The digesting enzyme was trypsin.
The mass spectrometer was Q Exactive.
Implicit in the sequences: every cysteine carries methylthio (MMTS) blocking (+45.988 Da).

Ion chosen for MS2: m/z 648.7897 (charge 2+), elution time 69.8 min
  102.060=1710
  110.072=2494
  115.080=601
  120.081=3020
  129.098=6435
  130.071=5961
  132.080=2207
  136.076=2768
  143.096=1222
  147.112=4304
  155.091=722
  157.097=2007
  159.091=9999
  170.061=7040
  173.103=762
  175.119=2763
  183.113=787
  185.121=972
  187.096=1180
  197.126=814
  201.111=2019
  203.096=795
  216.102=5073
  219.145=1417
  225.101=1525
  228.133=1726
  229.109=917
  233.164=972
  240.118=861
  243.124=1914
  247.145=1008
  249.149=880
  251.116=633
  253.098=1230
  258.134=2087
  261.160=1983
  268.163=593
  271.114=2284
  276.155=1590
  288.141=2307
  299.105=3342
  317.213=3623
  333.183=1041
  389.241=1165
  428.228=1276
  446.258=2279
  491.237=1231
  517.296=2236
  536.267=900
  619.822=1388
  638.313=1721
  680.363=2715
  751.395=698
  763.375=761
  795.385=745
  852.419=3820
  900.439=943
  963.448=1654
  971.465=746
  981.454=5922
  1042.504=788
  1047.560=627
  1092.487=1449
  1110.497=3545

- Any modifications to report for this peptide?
  Nope.

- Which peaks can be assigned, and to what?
  147.112	y(1)+ +K
317.213	y(3)+ +GL
446.258	y(4)+ +E
517.296	y(5)+ +A
680.363	y(6)+ +Y
795.385	y(7)+ +D
852.419	y(8)+ +G
981.454	y(9)+ +E
491.237	y(9)++
1110.497	y(10)+ +E
963.448	y(9)-H2O+
1092.487	y(10)-H2O+
136.076	imm(Y)
159.091	imm(W)

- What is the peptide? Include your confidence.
  WEEGDYAEGLK (confidence 99%)

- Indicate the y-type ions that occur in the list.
  y1, y3, y4, y5, y6, y7, y8, y9 and y10.

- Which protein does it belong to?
  MHC class I molecule (BF2, A0ZXM3), residues 167 to 177; it is shared, with other genes numbering 13.